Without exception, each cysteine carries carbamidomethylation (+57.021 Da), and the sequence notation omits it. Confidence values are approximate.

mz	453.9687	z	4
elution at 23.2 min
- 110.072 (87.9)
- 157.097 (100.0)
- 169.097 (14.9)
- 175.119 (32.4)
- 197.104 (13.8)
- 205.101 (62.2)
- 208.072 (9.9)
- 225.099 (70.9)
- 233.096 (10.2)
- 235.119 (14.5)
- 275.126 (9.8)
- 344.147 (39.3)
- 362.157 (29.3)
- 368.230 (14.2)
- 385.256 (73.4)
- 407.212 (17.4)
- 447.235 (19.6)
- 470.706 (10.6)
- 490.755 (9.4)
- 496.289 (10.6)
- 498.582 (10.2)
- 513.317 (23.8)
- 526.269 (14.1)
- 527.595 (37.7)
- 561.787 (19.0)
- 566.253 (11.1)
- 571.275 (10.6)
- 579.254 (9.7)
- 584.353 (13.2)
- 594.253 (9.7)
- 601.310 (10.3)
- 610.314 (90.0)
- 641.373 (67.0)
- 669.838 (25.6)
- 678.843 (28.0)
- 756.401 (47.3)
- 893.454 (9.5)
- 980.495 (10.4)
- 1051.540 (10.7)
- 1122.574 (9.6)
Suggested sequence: TMSHHPAASHDGAQPLR (very strong, 99%)
Intensity explained: 89% | Neutral mass: 1811.846 Da
Fragment matches:
y1	175.119
y3	385.256
y4	513.317
y5	584.353
y6	641.373
y7	756.401
y8	893.454
y8^2	447.235
y9	980.495
y9^2	490.755
y10	1051.540
y10^2	526.269
y11	1122.574
y11^2	561.787
y12^2	610.314
y12^3	407.212
y13^2	678.843
y14^3	498.582
y15^3	527.595
y16^3	571.275
b2	233.096
b5	594.253
y3-17	368.230
y4-17	496.289
y12-18^2	601.310
y13-18^2	669.838
a2	205.101
a5	566.253
int. PA	169.097
int. SH-28	197.104
int. SH	225.099
int. HP	235.119
int. HH	275.126
int. SHH-18	344.147
int. SHH	362.157
int. PAASHD	579.254
H immonium	110.072

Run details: Derived from Homo sapiens. Method used for fragmentation: HCD.